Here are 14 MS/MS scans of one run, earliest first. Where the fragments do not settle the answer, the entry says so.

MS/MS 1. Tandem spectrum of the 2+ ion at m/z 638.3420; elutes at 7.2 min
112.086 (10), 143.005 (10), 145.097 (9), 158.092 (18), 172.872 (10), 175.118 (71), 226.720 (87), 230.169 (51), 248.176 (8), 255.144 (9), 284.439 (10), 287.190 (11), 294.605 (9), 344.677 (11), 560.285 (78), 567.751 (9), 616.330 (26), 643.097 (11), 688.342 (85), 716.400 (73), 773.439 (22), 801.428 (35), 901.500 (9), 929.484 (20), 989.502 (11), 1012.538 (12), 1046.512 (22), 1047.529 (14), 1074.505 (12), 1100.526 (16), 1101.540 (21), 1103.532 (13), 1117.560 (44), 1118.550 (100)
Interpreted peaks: {"b5": 688.342, "b4": 560.285, "y6": 716.400, "y1": 175.118, "tag ion": 230.169, "b6": 801.428, "a6": 773.439, "b7": 929.484, "y1-NH3": 158.092, "y9": 989.502, "b1": 287.190, "immonium R-NH3": 112.086, "a7": 901.500}
Best candidate: [+229.1629]-GGTDQLQTAR
Chance of being right: 90%
Chemical formula: C49[13C]4H91N16[15N]O19; Bonds covered: 6 of 9; From protein: Syntaxin-121 (SYP121, Q9ZSD4); Residues the ladder does not order: G2-D4, T8-A9

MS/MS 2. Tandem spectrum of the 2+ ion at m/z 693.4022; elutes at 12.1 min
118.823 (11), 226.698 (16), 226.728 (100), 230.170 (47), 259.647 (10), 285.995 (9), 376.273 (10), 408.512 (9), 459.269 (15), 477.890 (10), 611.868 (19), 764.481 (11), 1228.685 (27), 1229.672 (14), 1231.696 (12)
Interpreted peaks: {"tag ion": 230.170, "b2": 459.269, "y5": 764.481, "y1": 376.273}
Best candidate: [+229.1629]-TQYSTISK[+229.1629]
Chance of being right: 90%
Chemical formula: C56[13C]8H106N12[15N]2O19; Bonds covered: 3 of 7; Residues the ladder does not order: T1-Q2, S4-S7

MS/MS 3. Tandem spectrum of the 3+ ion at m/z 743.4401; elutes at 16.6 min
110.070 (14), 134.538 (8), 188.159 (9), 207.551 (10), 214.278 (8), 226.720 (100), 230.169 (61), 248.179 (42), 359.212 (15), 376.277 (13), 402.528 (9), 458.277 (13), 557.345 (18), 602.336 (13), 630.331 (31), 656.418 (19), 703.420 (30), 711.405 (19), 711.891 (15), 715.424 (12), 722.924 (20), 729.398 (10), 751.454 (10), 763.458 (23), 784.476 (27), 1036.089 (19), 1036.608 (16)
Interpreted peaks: {"tag ion": 230.169, "y4": 703.420, "b5": 784.476, "b10^2": 763.458, "y9^2": 722.924, "b4": 656.418, "b3": 557.345, "b1": 359.212, "y1": 376.277, "b2": 458.277}
Best candidate: [+229.1629]-EVVVQPESAK[+229.1629]PETK[+229.1629]
Chance of being right: 95%
Chemical formula: C91[13C]12H173N20[15N]3O30; Bonds covered: 7 of 13; Residues the ladder does not order: P6-K10, P11-T13

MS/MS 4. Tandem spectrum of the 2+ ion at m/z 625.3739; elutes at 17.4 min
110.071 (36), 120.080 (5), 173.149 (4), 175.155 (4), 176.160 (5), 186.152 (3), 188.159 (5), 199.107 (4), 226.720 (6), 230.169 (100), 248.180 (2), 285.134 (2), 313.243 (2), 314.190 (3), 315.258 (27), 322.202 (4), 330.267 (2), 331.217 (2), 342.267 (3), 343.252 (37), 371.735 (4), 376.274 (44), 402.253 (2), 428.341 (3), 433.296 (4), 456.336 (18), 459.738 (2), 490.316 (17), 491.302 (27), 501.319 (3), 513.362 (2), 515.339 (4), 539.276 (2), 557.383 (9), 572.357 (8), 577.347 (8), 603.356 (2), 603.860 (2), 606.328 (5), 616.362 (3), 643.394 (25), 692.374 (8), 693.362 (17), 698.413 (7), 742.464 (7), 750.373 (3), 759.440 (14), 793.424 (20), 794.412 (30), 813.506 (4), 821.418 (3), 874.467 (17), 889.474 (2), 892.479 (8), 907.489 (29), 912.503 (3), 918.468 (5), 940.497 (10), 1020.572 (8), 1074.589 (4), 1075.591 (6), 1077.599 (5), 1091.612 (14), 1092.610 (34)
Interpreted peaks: {"tag ion": 230.169, "y1": 376.274, "b1": 343.252, "y5": 794.412, "y6": 907.489, "a1": 315.258, "y2": 491.302, "b2": 456.336, "y4": 693.362, "b6": 874.467, "b5": 759.440, "b3": 557.383, "y3": 606.328, "precursor-H2O^2": 616.362, "a2": 428.341, "y6-H2O": 889.474}
Best candidate: [+229.1629]-ILTSDDK[+229.1629]
Chance of being right: 90%
Chemical formula: C49[13C]8H98N10[15N]2O18; Bonds covered: 6 of 6; Residues the ladder does not order: none
Looks chimeric with: [+229.1629]-TALYDFHVAHGGK[+229.1629], 3+, precursor 625.35. Ions: b2 402.253, y2 433.296, y3 490.316, b3 515.339, y5 698.413, b5 793.424, b6 940.497

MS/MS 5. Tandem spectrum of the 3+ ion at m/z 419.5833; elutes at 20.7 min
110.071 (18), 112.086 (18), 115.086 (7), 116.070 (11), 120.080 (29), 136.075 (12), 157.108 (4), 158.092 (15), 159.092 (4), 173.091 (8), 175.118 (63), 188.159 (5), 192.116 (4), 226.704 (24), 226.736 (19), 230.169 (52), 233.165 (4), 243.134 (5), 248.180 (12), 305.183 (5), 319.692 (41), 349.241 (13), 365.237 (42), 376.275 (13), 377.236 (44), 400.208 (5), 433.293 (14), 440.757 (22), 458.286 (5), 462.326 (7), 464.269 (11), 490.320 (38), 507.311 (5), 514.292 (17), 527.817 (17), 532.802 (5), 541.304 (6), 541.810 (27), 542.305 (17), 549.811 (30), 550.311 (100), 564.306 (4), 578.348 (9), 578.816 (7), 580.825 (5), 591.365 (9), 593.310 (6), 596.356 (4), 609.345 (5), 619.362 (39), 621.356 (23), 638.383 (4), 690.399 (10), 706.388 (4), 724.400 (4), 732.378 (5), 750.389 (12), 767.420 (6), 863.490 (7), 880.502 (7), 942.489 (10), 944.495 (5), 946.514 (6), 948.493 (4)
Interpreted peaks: no assignments
Best candidate: unknown

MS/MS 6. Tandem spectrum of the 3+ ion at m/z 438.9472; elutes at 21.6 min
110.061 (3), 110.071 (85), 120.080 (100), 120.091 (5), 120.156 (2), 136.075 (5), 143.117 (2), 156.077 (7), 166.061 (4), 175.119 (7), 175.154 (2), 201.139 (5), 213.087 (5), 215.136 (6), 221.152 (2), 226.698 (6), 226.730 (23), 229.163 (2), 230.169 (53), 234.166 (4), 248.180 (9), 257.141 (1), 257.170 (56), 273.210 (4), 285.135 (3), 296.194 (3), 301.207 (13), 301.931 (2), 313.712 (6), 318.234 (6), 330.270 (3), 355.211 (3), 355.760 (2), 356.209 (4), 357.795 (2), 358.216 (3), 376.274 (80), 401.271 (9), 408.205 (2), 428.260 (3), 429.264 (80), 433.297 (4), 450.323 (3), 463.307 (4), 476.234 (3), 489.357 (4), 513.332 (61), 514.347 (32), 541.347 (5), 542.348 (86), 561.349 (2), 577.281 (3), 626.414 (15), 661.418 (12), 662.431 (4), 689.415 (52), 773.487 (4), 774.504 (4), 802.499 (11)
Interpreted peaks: {"immonium F": 120.080, "b3": 542.348, "immonium H": 110.071, "y1": 376.274, "b2": 429.264, "y2": 513.332, "y2^2": 257.170, "tag ion": 230.169, "b4": 689.415, "y3": 626.414, "b1": 301.207, "a4": 661.418, "b5": 802.499, "a2": 401.271, "y3^2": 313.712, "a5": 774.504, "a4 isotope": 662.431, "y4": 773.487, "a1": 273.210, "y5^3": 296.194}
Best candidate: [+229.1629]-AQLFLHK[+229.1629]
Chance of being right: 85%
Chemical formula: C57[13C]8H105N13[15N]2O13; Bonds covered: 6 of 6; Residues the ladder does not order: none

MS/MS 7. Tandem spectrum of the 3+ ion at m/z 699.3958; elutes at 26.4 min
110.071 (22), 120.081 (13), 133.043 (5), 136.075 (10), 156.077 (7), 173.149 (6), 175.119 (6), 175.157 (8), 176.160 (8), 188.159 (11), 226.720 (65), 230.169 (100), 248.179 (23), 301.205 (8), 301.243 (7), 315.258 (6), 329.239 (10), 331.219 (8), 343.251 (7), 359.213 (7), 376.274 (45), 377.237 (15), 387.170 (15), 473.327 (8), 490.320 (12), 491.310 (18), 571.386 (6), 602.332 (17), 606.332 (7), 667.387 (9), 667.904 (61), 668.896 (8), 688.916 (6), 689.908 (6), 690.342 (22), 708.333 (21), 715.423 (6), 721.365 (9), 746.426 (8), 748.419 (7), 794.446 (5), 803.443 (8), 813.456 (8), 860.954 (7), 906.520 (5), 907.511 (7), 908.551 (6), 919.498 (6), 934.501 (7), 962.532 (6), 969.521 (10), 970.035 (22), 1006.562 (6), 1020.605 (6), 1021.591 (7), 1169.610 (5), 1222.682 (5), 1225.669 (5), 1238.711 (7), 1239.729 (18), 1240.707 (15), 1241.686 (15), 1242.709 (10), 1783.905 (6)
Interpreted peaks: {"tag ion": 230.169, "y1": 376.274, "y2": 491.310, "b4": 602.332, "immonium F": 120.081, "y4": 721.365, "b1": 301.205, "b11^2": 803.443, "y3": 606.332, "b12^2": 860.954, "b7": 919.498, "b5": 715.423, "b11-H2O^2": 794.446}
Best candidate: [+229.1629]-ATAELFGVK[+229.1629]DDDK[+229.1629]
Chance of being right: 95%
Chemical formula: C85[13C]12H157N18[15N]3O29; Bonds covered: 8 of 12; Residues the ladder does not order: T2-E4, F6-G7, V8-K9

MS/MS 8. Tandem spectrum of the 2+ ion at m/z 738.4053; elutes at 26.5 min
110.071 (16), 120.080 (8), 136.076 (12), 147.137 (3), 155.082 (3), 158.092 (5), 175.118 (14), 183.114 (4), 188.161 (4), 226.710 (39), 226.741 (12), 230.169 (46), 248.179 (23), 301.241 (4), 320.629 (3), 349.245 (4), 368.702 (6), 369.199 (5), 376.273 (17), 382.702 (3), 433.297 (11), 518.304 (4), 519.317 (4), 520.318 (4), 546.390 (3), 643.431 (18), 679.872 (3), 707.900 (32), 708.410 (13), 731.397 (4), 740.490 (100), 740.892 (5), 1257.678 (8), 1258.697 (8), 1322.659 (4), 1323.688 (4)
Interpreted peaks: no assignments
Best candidate: unidentified

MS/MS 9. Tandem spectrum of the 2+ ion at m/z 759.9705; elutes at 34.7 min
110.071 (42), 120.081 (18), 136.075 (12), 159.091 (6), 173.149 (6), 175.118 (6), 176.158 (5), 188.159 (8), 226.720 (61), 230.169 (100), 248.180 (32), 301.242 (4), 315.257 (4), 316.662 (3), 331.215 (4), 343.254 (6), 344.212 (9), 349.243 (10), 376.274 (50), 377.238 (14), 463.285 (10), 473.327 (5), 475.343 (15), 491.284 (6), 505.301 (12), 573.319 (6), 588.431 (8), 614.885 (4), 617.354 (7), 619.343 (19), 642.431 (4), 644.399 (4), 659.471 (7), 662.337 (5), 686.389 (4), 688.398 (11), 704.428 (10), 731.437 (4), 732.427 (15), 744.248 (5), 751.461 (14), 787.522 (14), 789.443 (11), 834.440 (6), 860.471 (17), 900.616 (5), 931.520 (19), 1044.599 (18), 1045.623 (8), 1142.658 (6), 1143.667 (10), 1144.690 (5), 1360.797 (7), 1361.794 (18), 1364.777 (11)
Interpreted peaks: no assignments
Best candidate: unassigned

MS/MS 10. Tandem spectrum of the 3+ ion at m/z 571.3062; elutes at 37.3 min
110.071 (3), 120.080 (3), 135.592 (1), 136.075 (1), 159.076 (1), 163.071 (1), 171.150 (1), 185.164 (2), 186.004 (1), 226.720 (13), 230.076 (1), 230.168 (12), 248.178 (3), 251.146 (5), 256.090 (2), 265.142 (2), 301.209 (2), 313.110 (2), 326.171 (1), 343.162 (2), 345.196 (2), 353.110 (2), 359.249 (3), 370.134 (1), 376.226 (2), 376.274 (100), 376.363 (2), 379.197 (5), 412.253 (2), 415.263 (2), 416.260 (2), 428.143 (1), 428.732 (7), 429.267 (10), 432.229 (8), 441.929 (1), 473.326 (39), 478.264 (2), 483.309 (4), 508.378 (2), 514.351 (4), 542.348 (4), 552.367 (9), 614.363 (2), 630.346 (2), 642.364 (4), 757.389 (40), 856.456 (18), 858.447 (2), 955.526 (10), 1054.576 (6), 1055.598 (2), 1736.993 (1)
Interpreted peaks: {"b6": 856.456, "tag ion": 230.168, "b7": 955.526, "b6^2": 428.732, "y9": 1054.576, "immonium H": 110.071, "b7^2": 478.264, "immonium Y": 136.075}
Best candidate: [+229.1629]-GYHAPTVAPVWER
Chance of being right: 40%

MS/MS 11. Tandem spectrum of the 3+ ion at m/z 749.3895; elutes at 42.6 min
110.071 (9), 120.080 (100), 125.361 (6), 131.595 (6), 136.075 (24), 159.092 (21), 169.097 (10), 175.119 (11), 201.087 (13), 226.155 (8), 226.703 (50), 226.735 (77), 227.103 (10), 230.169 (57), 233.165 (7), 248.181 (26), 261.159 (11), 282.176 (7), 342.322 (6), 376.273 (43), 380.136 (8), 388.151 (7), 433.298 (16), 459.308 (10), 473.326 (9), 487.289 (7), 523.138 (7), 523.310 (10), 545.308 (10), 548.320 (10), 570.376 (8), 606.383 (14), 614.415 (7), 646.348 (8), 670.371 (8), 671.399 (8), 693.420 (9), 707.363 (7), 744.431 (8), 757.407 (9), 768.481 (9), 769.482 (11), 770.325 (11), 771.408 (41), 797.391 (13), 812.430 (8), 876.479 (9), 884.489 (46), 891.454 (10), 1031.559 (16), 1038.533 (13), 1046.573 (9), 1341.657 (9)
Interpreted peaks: {"immonium F": 120.080, "tag ion": 230.169, "b6": 884.489, "y1": 376.273, "b5": 771.408, "b7": 1031.559, "y3-CH4SO": 606.383, "y7-CH4SO": 1038.533, "y2-CH4SO": 459.308, "b3": 545.308, "y2": 523.310, "y4-CH4SO": 693.420, "y4": 757.407, "y3": 670.371}
Best candidate: [+229.1629]-EVSPEIFLEESSFM[+15.9949]K[+229.1629]
Chance of being right: 95%
Chemical formula: C96[13C]8H162N18[15N]2O32S; Bonds covered: 8 of 14; Residues the ladder does not order: E1-S3, P4-E5, L8-S11

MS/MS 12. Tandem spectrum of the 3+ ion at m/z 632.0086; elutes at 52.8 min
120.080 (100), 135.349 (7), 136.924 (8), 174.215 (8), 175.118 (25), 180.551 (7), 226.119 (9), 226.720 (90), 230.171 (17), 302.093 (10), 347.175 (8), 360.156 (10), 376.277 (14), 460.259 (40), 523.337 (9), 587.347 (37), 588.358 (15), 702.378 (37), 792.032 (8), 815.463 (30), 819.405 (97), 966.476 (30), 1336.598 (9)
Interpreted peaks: {"immonium F": 120.080, "b5": 819.405, "b2": 460.259, "y5": 587.347, "y6": 702.378, "y7": 815.463, "b6": 966.476, "y1": 175.118, "tag ion": 230.171, "y5 isotope": 588.358, "internal PFD": 360.156, "internal DGE": 302.093}
Best candidate: [+229.1629]-TEPFDFLIDGELIR
Chance of being right: 98%
Chemical formula: C85[13C]4H137N18[15N]O26; Bonds covered: 7 of 13; Residues the ladder does not order: T1-E2, P3-D5, G10-I13

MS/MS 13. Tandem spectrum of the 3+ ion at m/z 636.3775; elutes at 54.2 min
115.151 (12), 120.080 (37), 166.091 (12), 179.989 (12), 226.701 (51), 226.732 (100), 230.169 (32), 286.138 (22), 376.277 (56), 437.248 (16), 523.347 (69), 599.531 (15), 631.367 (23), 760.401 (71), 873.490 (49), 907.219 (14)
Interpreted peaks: {"b5": 760.401, "y2": 523.347, "y1": 376.277, "b6": 873.490, "immonium F": 120.080, "tag ion": 230.169, "b4": 631.367, "internal LGD": 286.138}
Best candidate: [+229.1629]-QSSVELLGDLLFK[+229.1629]
Chance of being right: 90%
Chemical formula: C82[13C]8H149N17[15N]2O25; Bonds covered: 5 of 12; Residues the ladder does not order: Q1-V4, L7-L11

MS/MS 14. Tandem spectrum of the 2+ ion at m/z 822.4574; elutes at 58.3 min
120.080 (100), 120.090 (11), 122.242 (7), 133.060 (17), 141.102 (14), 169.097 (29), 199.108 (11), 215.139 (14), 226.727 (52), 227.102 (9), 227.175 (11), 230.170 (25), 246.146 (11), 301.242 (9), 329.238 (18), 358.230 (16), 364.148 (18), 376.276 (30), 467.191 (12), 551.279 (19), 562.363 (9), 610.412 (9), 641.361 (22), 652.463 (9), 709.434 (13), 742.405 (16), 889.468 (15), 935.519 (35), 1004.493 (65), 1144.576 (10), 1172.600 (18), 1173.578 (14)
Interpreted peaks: no assignments
Best candidate: none found

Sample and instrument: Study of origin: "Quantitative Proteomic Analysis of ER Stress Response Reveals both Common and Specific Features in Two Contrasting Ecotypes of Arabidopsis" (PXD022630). Source organism: Arabidopsis thaliana. Experimental condition: material: whole seedlings. Cleavage enzyme: trypsin. MS instrument: Q Exactive | fragmentation: HCD.